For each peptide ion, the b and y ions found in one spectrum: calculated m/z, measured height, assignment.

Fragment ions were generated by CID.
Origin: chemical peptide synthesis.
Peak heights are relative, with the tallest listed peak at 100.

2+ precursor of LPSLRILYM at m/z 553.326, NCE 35
-----
211.144 5% <b2>
284.184 1% <b5++>
298.176 2% <b3>
313.122 51% <y2>
340.726 3% <b6++>
348.199 1% <y5++>
397.268 4% <b7++>
404.741 1% <y6++>
411.260 1% <b4>
426.206 3% <y3>
448.257 3% <y7++>
478.800 31% <b8++>
496.784 100% <y8++>
539.290 5% <y4>
567.361 8% <b5>
680.445 13% <b6>
695.391 7% <y5>
793.529 72% <b7>
808.475 5% <y6>
895.507 27% <y7>
956.593 24% <b8>
992.560 7% <y8>
-----

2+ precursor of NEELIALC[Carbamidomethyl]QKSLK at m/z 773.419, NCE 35
-----
244.093 8% <b2>
260.197 4% <y2>
347.229 11% <y3>
373.135 23% <b3>
382.210 3% <y6++>
474.271 3% <y8++>
475.324 7% <y4>
486.219 33% <b4>
587.355 7% <y10++>
599.304 12% <b5>
600.308 3% <b10++>
603.382 8% <y5>
643.824 9% <b11++>
651.876 28% <y11++>
670.341 10% <b6>
700.366 6% <b12++>
716.397 9% <y12++>
763.413 65% <y6>
783.425 5% <b7>
876.497 100% <y7>
943.455 3% <b8>
947.534 88% <y8>
1060.618 46% <y9>
1071.514 3% <b9>
1173.702 16% <y10>
1199.609 4% <b10>
1286.641 5% <b11>
1302.745 4% <y11>
1399.725 9% <b12>
-----

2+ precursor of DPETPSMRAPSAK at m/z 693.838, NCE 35
-----
213.087 1% <b2>
218.150 1% <y2>
305.182 1% <y3>
315.190 1% <y6++>
342.130 1% <b3>
402.235 1% <y4>
424.226 1% <y8++>
443.177 2% <b4>
457.705 1% <b8++>
472.753 1% <y9++>
473.272 1% <y5>
493.224 1% <b9++>
523.277 10% <y10++>
540.230 1% <b5>
541.750 1% <b10++>
585.266 1% <b11++>
587.798 3% <y11++>
620.785 1% <b12++>
627.262 4% <b6>
629.373 2% <y6>
636.324 100% <y12++>
758.303 1% <b7>
760.413 1% <y7>
847.445 1% <y8>
914.404 1% <b8>
944.498 10% <y9>
985.441 1% <b9>
1045.546 2% <y10>
1082.494 1% <b10>
1169.526 1% <b11>
1174.589 1% <y11>
1240.563 1% <b12>
-----

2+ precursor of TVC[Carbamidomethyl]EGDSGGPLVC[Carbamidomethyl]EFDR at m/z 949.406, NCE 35
-----
290.146 3% <y2>
437.214 8% <y3>
490.197 7% <b4>
518.250 2% <y8++>
547.218 1% <b5>
566.257 11% <y4>
575.271 5% <y10++>
662.245 8% <b6>
676.301 2% <y12++>
726.288 100% <y5>
749.277 2% <b7>
769.333 2% <y14++>
806.299 2% <b8>
825.356 16% <y6>
849.348 95% <y15++>
898.883 4% <y16++>
938.440 9% <y7>
1035.493 34% <y8>
1073.457 7% <b11>
1092.514 13% <y9>
1149.536 32% <y10>
1172.525 50% <b12>
1236.568 13% <y11>
1332.556 11% <b13>
1408.616 16% <y13>
1461.599 4% <b14>
1697.689 4% <y15>
1723.694 8% <b16>
-----

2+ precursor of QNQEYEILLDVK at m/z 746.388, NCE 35
-----
243.109 6% <b2>
246.181 25% <y2>
361.208 41% <y3>
371.167 4% <b3>
415.255 1% <y7++>
474.292 52% <y4>
496.787 1% <y8++>
500.210 7% <b4>
561.308 1% <y9++>
587.376 100% <y5>
625.337 7% <y10++>
663.273 4% <b5>
682.359 3% <y11++>
700.460 52% <y6>
792.316 3% <b6>
829.503 81% <y7>
905.400 8% <b7>
992.566 81% <y8>
1018.484 7% <b8>
1121.609 38% <y9>
1131.568 9% <b9>
1246.595 10% <b10>
1249.667 22% <y10>
1345.663 3% <b11>
1363.710 2% <y11>
-----

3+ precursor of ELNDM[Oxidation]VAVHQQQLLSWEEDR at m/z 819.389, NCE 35
-----
243.134 2% <b2>
290.146 11% <y2>
357.177 4% <b3>
367.659 10% <y5++>
411.175 5% <y6++>
419.188 15% <y3>
467.717 6% <y7++>
472.204 5% <b4>
513.240 4% <b9++>
524.259 8% <y8++>
548.231 37% <y4>
577.269 16% <b10++>
588.288 13% <y9++>
619.239 7% <b5>
641.298 17% <b11++>
652.318 7% <y10++>
705.328 40% <b12++>
716.347 10% <y11++>
718.308 16% <b6>
734.310 81% <y5>
761.870 47% <b13++>
784.876 75% <y12++>
789.345 25% <b7>
834.410 27% <y13++>
861.928 49% <b15++>
869.929 100% <y14++>
888.413 7% <b8>
919.463 50% <y15++>
934.427 72% <y7>
992.981 28% <y16++>
1019.489 15% <b17++>
1025.472 4% <b9>
1047.510 28% <y8>
1050.494 27% <y17++>
1084.010 15% <b18++>
1107.516 57% <y18++>
1141.523 30% <b19++>
1153.531 8% <b10>
1175.569 13% <y9>
1281.589 4% <b11>
1303.628 2% <y10>
1431.686 1% <y11>
1635.816 1% <b14>
1837.919 1% <y15>
-----

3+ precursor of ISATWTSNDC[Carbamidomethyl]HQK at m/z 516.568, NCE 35
-----
147.113 1% <y1>
201.123 8% <b2>
272.160 1% <b3>
275.171 1% <y2>
286.634 1% <y4++>
344.148 1% <y5++>
373.208 2% <b4>
401.169 1% <y6++>
412.230 1% <y3>
444.685 2% <y7++>
495.209 6% <y8++>
559.287 1% <b5>
572.261 1% <y4>
588.249 11% <y9++>
637.267 1% <b11++>
638.772 13% <y10++>
660.335 1% <b6>
674.291 100% <y11++>
687.288 1% <y5>
701.296 1% <b12++>
717.807 79% <y12++>
747.367 1% <b7>
801.331 1% <y6>
861.410 1% <b8>
888.363 1% <y7>
976.437 1% <b9>
989.411 1% <y8>
1276.537 1% <y10>
-----

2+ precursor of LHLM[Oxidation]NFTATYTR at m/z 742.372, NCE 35
-----
251.150 37% <b2>
276.167 7% <y2>
356.685 5% <y6++>
364.234 20% <b3>
430.219 4% <y7++>
437.218 6% <b7++>
439.230 11% <y3>
487.241 2% <y8++>
511.270 12% <b4>
523.260 5% <b9++>
540.278 25% <y4>
604.792 7% <b10++>
611.315 38% <y5>
617.300 9% <y10++>
625.313 11% <b5>
655.316 13% <b11++>
685.830 55% <y11++>
712.362 55% <y6>
772.381 13% <b6>
859.431 15% <y7>
873.429 7% <b7>
944.466 9% <b8>
973.474 32% <y8>
1045.514 7% <b9>
1120.509 37% <y9>
1208.577 6% <b10>
1233.593 100% <y10>
1309.625 9% <b11>
-----

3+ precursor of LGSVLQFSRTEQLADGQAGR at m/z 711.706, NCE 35
-----
232.140 2% <y2>
244.632 4% <y5++>
258.145 2% <b3>
302.146 1% <y6++>
303.178 6% <y3>
357.213 8% <b4>
394.206 3% <y8++>
431.236 16% <y4>
458.236 4% <y9++>
470.297 7% <b5>
488.258 15% <y5>
494.782 4% <b9++>
522.757 5% <y10++>
545.306 7% <b10++>
573.281 6% <y11++>
598.356 21% <b6>
603.284 77% <y6>
609.828 16% <b11++>
651.331 13% <y12++>
673.857 37% <b12++>
674.322 100% <y7>
694.847 84% <y13++>
730.399 44% <b13++>
745.424 7% <b7>
765.917 62% <b14++>
768.382 12% <y14++>
787.406 19% <y8>
823.431 18% <b15++>
832.411 44% <y15++>
832.456 44% <b8>
851.942 16% <b16++>
888.953 42% <y16++>
915.464 15% <y9>
938.487 7% <y17++>
951.489 17% <b18++>
980.000 5% <b19++>
988.557 7% <b9>
1010.514 10% <y19++>
1044.507 2% <y10>
1089.605 5% <b10>
1145.555 3% <y11>
1218.648 5% <b11>
1346.706 1% <b12>
1388.688 1% <y13>
1459.790 2% <b13>
-----

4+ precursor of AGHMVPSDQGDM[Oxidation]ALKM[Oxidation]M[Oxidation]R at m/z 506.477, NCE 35
-----
175.119 1% <y1>
199.086 1% <b4++>
199.766 1% <y4+++>
237.461 1% <y5+++>
248.620 2% <b5++>
261.140 1% <y6+++>
266.125 3% <b3>
297.147 6% <b6++>
299.146 3% <y4++>
310.152 1% <y7+++>
322.154 1% <y2>
340.663 12% <b7++>
355.688 2% <y5++>
367.501 1% <y9+++>
391.207 2% <y6++>
397.165 7% <b4>
398.176 31% <b8++>
410.188 16% <y10+++>
448.530 24% <y11+++>
462.206 32% <b9++>
464.724 5% <y7++>
469.190 3% <y3>
477.541 6% <y12+++>
490.716 12% <b10++>
496.234 40% <b5>
518.906 6% <b15+++>
522.238 10% <y8++>
542.914 32% <y14+++>
548.230 1% <b11++>
550.748 100% <y9++>
567.918 1% <b16+++>
593.286 1% <b6>
597.285 2% <y4>
614.778 28% <y10++>
621.748 1% <b12++>
632.281 2% <y16+++>
651.288 1% <y17+++>
657.266 2% <b13++>
672.291 19% <y11++>
680.318 8% <b7>
710.369 1% <y5>
713.808 3% <b14++>
715.807 8% <y12++>
764.334 3% <y13++>
781.406 1% <y6>
795.345 6% <b8>
851.373 1% <b16++>
923.404 1% <b9>
924.891 1% <b17++>
1100.490 1% <y9>
-----